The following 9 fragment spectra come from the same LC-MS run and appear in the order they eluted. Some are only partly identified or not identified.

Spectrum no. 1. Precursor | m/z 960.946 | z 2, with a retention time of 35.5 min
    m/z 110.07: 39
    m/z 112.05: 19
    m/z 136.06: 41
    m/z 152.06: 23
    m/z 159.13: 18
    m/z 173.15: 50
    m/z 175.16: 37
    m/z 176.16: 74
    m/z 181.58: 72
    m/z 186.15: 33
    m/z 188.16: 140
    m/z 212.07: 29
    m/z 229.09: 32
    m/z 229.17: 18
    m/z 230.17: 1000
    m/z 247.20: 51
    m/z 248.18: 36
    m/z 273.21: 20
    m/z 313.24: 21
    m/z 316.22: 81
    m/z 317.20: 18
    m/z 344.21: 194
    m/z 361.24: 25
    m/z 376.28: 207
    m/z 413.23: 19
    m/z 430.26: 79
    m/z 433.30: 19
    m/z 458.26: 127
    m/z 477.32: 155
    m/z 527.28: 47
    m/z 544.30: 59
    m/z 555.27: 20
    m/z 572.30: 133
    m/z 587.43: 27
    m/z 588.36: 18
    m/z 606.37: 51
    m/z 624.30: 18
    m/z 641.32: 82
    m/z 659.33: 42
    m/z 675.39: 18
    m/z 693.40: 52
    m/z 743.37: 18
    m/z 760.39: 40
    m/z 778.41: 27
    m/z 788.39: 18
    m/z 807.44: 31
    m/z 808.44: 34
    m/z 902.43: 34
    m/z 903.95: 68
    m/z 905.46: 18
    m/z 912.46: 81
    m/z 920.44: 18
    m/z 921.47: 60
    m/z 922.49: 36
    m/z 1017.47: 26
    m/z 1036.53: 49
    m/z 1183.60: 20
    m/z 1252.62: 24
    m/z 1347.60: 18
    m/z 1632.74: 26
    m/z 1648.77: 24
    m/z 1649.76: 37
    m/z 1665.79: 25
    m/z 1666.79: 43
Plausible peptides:
1. [TMT6plex]-NNNS[Phospho]FNNNSETK[TMT6plex] [95%]
Calculated monoisotopic mass: 1919.8780 Da | Cleavages seen: 8 of 11 | Order not fixed by the main ion series: S4-N7
What each peak is:
230.17 whole tag
376.28 y1
344.21 b1
477.32 y2
572.30 b3
458.26 b2
641.32 b4-98
316.22 a1
430.26 a2
544.30 a3
693.40 y4
606.37 y3
902.43 b6-98
807.44 y5
555.27 b3-17
588.36 y3-18
675.39 y4-18
788.39 b5-98

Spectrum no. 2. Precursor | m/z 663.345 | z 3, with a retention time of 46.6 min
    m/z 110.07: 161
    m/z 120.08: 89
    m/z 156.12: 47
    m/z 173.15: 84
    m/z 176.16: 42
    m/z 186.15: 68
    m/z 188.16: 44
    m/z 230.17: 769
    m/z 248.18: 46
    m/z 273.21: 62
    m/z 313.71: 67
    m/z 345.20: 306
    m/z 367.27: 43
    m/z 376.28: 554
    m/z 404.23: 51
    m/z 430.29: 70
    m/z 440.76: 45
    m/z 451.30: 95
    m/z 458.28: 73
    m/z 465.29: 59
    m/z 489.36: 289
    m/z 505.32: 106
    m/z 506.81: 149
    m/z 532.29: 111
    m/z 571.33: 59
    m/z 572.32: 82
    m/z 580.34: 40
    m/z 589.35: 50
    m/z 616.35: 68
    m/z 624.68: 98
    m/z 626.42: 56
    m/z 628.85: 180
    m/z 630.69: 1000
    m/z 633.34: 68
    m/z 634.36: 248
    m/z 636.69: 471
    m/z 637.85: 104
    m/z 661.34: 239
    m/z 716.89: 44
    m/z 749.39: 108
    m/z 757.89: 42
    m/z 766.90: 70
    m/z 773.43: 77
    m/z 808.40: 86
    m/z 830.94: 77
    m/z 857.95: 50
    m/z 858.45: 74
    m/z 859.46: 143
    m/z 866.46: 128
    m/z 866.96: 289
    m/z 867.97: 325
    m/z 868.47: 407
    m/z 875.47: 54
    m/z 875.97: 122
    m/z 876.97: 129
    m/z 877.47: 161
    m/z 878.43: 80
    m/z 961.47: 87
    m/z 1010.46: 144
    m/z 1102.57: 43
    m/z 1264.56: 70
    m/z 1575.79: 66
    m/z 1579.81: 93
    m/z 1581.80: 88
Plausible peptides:
1. [TMT6plex]-DINK[TMT6plex]T[Phospho]EDEEK[TMT6plex] [99%]
Calculated monoisotopic mass: 1987.0120 Da | Cleavages seen: 9 of 9 | Order not fixed by the main ion series: none
What each peak is:
630.69 p-98^3+
230.17 whole tag
376.28 y1
345.20 b1
634.36 y3
628.85 b7-98^2+
506.81 b5-98^2+
749.39 y4
505.32 y2
961.47 y6-98
572.32 b3
878.43 y5
773.43 y9-98^2+
458.28 b2
430.29 a2
616.35 y3-18
571.33 b6-98^2+
465.29 b4^2+
716.89 y8-98^2+
757.89 b9-98^2+

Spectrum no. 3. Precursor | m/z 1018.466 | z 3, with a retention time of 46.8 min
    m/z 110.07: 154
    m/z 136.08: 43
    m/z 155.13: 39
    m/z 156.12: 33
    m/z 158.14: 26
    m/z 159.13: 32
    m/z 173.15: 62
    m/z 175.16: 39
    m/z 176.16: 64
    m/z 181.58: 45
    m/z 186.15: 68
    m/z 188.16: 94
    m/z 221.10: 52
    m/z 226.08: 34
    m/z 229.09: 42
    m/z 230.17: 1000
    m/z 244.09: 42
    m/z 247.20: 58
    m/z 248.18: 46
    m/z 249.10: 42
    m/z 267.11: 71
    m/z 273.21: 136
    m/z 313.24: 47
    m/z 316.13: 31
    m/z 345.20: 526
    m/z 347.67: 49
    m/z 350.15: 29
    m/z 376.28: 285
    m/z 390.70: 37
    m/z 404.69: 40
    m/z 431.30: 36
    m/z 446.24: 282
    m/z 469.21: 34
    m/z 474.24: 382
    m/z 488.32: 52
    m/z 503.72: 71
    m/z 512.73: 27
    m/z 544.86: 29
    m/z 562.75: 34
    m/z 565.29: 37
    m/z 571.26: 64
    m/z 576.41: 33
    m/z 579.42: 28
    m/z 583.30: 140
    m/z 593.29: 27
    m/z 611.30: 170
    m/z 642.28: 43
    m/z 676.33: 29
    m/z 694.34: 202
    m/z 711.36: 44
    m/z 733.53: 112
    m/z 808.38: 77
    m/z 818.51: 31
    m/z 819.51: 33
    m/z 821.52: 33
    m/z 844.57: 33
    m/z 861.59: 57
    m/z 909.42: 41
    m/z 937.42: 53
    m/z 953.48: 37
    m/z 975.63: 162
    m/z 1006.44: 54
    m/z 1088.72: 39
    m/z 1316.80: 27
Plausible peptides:
1. [TMT6plex]-DEHT[Phospho]NESY[Phospho]NEENNINQK[TMT6plex]K[TMT6plex] [70%]
2. [TMT6plex]-DEHT[Phospho]NES[Phospho]YNEENNINQK[TMT6plex]K[TMT6plex] [25%]
What each peak is under the best match:
230.17 whole tag
345.20 b1
474.24 b2
376.28 y1
446.24 a2
694.34 b4-98
611.30 b3
975.63 y4
110.07 imm H
583.30 a3
733.53 y2
808.38 b5-98
267.11 internal-EH
861.59 y3
937.42 b6-98
488.32 y4^2+
347.67 b4-98^2+
136.08 imm Y
244.09 internal-NE
249.10 internal-EH-18
229.09 internal-NN
404.69 b5-98^2+
1088.72 y5
431.30 y3^2+
226.08 internal-NE-18
469.21 b6-98^2+
844.57 y3-17
544.86 y5^2+
1316.80 y7
593.29 b3-18
512.73 b7-98^2+

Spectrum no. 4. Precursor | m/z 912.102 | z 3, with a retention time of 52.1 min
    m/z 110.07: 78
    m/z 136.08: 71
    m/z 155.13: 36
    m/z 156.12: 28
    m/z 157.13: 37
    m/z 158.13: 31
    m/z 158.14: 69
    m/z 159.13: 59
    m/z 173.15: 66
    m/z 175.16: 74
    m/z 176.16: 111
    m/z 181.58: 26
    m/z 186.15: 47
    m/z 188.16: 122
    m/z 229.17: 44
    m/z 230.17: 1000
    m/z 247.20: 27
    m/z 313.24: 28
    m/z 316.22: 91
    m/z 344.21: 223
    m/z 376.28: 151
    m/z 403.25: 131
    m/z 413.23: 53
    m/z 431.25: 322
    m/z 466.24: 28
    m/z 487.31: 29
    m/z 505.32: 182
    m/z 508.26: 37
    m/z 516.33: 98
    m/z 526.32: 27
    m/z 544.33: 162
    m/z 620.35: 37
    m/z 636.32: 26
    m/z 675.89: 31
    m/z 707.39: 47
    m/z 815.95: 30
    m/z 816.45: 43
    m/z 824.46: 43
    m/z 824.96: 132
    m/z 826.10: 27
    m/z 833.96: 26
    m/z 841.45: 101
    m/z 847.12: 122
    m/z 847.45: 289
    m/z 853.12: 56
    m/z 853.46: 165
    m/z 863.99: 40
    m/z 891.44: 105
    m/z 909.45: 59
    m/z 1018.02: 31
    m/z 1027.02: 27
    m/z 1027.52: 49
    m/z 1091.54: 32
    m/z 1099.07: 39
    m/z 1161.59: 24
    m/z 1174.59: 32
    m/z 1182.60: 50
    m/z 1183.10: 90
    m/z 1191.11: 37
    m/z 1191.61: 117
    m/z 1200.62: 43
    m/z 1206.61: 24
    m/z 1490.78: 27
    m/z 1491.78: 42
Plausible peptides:
1. [TMT6plex]-NSIYS[Phospho]DTQS[Phospho]SK[TMT6plex]REDEK[TMT6plex] [30%]
2. [TMT6plex]-NSIYS[Phospho]DTQSS[Phospho]K[TMT6plex]REDEK[TMT6plex] [25%]
3. [TMT6plex]-NSIYS[Phospho]DT[Phospho]QSSK[TMT6plex]REDEK[TMT6plex] [20%]
4. [TMT6plex]-NSIYSDT[Phospho]QS[Phospho]SK[TMT6plex]REDEK[TMT6plex] [10%]
What each peak is under the best match:
230.17 whole tag
431.25 b2
344.21 b1
505.32 y2
544.33 b3
376.28 y1
403.25 a2
891.44 b6-98
516.33 a3
316.22 a1
136.08 imm Y
413.23 b2-18
707.39 b4
824.46 y10-98^2+
620.35 y3
487.31 y2-18
526.32 b3-18

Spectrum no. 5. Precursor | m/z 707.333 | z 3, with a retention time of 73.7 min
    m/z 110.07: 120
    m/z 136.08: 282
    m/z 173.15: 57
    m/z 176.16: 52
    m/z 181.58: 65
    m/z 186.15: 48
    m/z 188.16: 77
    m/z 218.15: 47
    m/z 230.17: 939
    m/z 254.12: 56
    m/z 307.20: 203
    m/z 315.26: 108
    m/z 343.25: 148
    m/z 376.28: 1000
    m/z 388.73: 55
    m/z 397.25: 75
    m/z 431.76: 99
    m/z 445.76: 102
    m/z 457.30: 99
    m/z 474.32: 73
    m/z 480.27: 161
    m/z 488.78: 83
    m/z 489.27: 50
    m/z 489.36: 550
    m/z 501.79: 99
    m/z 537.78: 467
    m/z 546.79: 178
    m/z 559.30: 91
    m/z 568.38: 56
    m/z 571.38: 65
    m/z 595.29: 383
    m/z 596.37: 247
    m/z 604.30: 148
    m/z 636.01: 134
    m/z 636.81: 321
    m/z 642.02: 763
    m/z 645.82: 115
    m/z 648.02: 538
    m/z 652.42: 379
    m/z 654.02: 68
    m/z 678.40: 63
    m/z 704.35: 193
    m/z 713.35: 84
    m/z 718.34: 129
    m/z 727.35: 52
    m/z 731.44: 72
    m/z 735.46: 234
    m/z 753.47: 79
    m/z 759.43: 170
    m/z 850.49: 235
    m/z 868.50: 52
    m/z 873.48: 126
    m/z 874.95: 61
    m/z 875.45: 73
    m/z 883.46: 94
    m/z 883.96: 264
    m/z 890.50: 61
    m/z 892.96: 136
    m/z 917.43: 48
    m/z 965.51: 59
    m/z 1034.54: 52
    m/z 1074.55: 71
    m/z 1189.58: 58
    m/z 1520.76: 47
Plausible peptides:
1. [TMT6plex]-INRYNS[Phospho]DDT[Phospho]YIK[TMT6plex] [99%]
Calculated monoisotopic mass: 2118.9794 Da | Cleavages seen: 8 of 11 | Order not fixed by the main ion series: S6-T9
What each peak is:
376.28 y1
230.17 whole tag
489.36 y2
537.78 b7-98^2+
595.29 b8-98^2+
652.42 y3
136.08 imm Y
596.37 b3-17
850.49 y5-98
735.46 y4-98
307.20 b3^2+
759.43 b4-17
480.27 b6-98^2+
343.25 b1
873.48 b5-17
315.26 a1
445.76 b5^2+
457.30 b2
1074.55 b7-98
890.50 b5
965.51 y6-98
1189.58 b8-98
388.73 b4^2+

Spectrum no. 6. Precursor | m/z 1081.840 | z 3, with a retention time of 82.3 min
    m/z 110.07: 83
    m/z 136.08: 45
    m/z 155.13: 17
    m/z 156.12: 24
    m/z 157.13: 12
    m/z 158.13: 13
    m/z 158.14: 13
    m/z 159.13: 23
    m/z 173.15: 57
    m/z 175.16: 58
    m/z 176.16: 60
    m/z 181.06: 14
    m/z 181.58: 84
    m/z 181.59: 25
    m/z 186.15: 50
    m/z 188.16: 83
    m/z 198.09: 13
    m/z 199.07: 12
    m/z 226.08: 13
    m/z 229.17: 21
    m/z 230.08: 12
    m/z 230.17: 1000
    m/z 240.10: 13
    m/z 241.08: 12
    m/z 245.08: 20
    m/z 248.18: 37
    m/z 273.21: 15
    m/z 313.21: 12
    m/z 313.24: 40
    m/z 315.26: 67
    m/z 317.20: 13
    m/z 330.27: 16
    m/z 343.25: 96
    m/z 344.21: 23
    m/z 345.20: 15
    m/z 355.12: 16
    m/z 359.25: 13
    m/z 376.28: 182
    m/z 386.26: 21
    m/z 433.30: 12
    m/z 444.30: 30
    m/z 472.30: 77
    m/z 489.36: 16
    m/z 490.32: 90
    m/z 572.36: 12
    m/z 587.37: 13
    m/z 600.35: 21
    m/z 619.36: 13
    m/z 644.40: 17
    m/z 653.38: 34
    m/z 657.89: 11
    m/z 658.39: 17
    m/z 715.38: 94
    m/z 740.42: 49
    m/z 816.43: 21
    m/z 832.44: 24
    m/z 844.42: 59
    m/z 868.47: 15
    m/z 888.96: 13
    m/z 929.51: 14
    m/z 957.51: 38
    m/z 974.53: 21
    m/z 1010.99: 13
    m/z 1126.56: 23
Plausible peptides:
1. [TMT6plex]-LEQDELK[TMT6plex]YS[Phospho]DDENEEQSYNK[TMT6plex] [70%]
2. [TMT6plex]-LEQDELK[TMT6plex]Y[Phospho]SDDENEEQSYNK[TMT6plex] [15%]
3. [TMT6plex]-LEQDEIK[TMT6plex]YS[Phospho]DDENEEQSYNK[TMT6plex] [10%]
What each peak is under the best match:
230.17 whole tag
376.28 y1
343.25 b1
715.38 b4
490.32 y2
472.30 b2
315.26 a1
844.42 b5
740.42 y4
136.08 imm Y
957.51 b6
653.38 y3
444.30 a2
1126.56 y7
600.35 b3
816.43 a5
658.39 b7^2+ M+1
868.47 y5
929.51 a6
888.96 b11-98^2+
359.25 y1-17
572.36 a3
657.89 b7^2+

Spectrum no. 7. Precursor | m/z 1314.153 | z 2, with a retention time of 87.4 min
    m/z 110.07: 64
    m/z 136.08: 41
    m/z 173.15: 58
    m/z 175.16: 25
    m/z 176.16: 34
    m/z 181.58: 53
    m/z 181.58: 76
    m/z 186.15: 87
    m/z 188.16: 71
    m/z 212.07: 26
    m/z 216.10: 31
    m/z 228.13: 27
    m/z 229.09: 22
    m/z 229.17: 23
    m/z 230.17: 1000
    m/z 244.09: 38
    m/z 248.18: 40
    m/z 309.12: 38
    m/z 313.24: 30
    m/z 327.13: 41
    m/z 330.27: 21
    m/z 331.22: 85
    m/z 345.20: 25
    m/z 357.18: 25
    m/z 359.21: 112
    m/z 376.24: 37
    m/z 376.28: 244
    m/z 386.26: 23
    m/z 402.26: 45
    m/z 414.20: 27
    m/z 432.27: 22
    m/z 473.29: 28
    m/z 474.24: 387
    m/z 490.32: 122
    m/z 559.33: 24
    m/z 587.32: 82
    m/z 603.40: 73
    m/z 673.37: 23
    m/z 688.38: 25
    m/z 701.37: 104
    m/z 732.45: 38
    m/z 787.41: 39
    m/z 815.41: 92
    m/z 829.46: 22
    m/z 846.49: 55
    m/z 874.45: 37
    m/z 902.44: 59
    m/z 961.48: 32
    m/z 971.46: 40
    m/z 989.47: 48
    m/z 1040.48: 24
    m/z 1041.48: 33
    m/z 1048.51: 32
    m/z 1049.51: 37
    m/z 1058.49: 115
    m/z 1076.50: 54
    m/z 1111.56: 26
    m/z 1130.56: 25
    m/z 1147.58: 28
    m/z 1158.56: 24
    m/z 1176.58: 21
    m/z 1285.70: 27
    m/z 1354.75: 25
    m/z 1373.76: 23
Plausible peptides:
1. [TMT6plex]-EDLNNSSSVPTT[Phospho]NINELNK[TMT6plex] [60%]
2. [TMT6plex]-EDLNNSSSVPT[Phospho]TNINELNK[TMT6plex] [35%]
What each peak is under the best match:
230.17 whole tag
474.24 b2
376.28 y1
490.32 y2
1058.49 b8-18
359.21 b1
701.37 b4
815.41 b5
331.22 a1
587.32 b3
603.40 y3
902.44 b6
846.49 y5
1076.50 b8
989.47 b7
971.46 b7-18
787.41 a5
732.45 y4
244.09 internal-NE
1049.51 a8 M+1
874.45 a6
961.48 a7
1048.51 a8
216.10 internal-NE-28
473.29 y2-17
228.13 internal-LN
357.18 internal-INE
1354.75 y10-98
559.33 a3
673.37 a4
229.09 internal-NN
829.46 y5-17

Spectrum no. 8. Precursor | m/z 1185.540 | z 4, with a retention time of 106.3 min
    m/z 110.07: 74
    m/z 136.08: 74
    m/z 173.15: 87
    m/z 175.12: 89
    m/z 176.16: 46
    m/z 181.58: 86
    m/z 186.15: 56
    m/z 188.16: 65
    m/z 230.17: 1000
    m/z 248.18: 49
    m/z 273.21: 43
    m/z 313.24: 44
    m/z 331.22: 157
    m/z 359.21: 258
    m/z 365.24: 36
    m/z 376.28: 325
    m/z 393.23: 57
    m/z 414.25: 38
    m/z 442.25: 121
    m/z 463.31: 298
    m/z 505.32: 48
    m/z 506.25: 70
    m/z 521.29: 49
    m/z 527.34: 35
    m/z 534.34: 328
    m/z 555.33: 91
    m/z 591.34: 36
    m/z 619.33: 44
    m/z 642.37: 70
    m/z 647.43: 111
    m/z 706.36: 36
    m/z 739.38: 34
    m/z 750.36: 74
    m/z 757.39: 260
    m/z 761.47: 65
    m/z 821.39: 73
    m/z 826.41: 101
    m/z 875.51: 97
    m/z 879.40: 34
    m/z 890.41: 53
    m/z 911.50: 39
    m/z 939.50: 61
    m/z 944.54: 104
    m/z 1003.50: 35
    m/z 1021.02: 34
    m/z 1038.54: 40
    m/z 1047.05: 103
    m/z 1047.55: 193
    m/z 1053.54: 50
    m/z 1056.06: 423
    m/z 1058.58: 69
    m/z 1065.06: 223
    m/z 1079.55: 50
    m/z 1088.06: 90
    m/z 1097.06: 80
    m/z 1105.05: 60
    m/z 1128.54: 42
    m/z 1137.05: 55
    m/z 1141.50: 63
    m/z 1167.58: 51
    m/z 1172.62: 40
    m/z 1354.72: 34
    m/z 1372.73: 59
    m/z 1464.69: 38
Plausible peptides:
1. [TMT6plex]-YQNDEFDENVSHK[TMT6plex]NDAVGSIAY[Phospho]EMEQNEINEQERR [25%]
2. [TMT6plex]-YQNDEFDENVS[Phospho]HK[TMT6plex]NDAVGSIAYEMEQNEINEQERR [20%]
3. [TMT6plex]-YQNDEFDENVSHK[TMT6plex]NDAVGS[Phospho]IAYEMEQNEINEQERR [15%]
What each peak is under the best match:
230.17 whole tag
331.22 y2
442.25 y3-18
175.12 y1
136.08 imm Y
110.07 imm H
750.36 b4
1141.50 b7
393.23 b1
521.29 b2
365.24 a1
879.40 b5

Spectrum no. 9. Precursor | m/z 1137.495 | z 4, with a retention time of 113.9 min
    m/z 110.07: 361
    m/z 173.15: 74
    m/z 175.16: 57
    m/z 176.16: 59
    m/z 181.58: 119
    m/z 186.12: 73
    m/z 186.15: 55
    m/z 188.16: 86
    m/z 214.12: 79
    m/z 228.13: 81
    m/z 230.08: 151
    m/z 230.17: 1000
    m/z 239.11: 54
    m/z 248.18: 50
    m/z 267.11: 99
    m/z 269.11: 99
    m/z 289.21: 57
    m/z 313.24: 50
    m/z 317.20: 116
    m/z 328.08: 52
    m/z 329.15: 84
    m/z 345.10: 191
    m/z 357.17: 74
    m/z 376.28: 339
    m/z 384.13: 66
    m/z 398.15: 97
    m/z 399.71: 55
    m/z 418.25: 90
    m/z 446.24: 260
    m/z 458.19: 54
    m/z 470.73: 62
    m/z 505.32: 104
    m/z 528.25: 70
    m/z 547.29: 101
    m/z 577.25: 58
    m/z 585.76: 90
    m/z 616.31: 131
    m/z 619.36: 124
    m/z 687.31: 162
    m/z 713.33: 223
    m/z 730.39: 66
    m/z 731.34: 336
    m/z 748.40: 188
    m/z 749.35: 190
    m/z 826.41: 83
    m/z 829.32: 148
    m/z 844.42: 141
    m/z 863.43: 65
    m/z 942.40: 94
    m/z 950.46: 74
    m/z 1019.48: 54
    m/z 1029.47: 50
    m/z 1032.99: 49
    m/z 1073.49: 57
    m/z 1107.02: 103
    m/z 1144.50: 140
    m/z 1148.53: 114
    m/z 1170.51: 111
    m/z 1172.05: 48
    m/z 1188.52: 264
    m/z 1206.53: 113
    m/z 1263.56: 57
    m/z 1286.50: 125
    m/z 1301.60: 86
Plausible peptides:
1. [TMT6plex]-SETS[Phospho]DINDDLINVDMHEFSNNEK[TMT6plex]DES[Phospho]SDENEK[TMT6plex] [90%]
2. [TMT6plex]-SETS[Phospho]DINDDLINVDMHEFSNNEK[TMT6plex]DESS[Phospho]DENEK[TMT6plex] [5%]
Calculated monoisotopic mass: 4545.9500 Da | Cleavages seen: 12 of 31 | Order not fixed by the main ion series: S4-D5, N7-D9, L10-S26
What each peak is under the best match:
230.17 whole tag
110.07 imm H
376.28 y1
731.34 b5-98
1188.52 b9-98
446.24 b2
345.10 internal-NDD
748.40 y4
230.08 internal-ND
829.32 b5
844.42 b6-98
616.31 b4-98
1286.50 b9
619.36 y3
317.20 b1
1148.53 y8-98
505.32 y2
547.29 b3
269.11 internal-MH
267.11 internal-HE
398.15 internal-MHE
942.40 b6
418.25 a2
1301.60 b10-98
329.15 internal-NVD
228.13 internal-IN
214.12 internal-NV
950.46 y6
186.12 internal-NV-28
384.13 internal-DMH
730.39 y4-18
863.43 y5
289.21 a1
1263.56 y9-98
1073.49 b8-98
239.11 internal-HE-28
458.19 internal-DIND
1019.48 y7-98
1032.99 y14-98^2+

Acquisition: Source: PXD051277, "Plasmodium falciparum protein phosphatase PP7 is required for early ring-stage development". Sample: Plasmodium falciparum 3D7. Enzymatic digestion was performed using trypsin. Peptides were fragmented with HCD and the spectra were recorded on Orbitrap Eclipse.